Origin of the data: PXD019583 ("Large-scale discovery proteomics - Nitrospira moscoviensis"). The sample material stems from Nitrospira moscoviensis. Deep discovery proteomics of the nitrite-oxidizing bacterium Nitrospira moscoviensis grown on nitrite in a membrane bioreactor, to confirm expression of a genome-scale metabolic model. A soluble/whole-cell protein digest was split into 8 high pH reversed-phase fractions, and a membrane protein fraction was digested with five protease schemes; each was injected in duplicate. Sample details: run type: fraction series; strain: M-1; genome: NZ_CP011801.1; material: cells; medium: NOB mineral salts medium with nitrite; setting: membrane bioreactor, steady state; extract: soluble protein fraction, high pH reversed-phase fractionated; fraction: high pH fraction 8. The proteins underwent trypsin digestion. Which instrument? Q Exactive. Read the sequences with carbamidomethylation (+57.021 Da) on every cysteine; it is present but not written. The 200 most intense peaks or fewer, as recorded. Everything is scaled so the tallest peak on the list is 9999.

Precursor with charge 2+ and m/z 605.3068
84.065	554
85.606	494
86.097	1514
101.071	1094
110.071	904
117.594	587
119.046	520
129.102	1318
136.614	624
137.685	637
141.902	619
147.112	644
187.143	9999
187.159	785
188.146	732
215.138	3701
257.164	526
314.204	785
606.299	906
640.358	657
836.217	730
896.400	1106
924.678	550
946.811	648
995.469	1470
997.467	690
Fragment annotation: y1 +K = 147.112, y8 = 896.400, y9 +V = 995.469, b2 +TI = 215.138, b3 +V = 314.204, y1-H2O = 129.102, a2 = 187.143, immonium L/I = 86.097, immonium Q = 101.071, a2 M+1 = 188.146
Peptide matches:
1. TIVSQNSAFDK: 90%
Elemental formula: C52H84N14O19 | Monoisotopic mass: 1208.6037 Da | Precursor mass error: -3.9 ppm | Explained intensity: 68% | Bonds covered: 3 of 10 | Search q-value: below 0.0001 | From protein: Methylamine utilization protein MauG (ccA1, A0A0K2G8U7) | Protein positions: 173-183 | Species: Nitrospira moscoviensis | Neutral mass: 1208.599 Da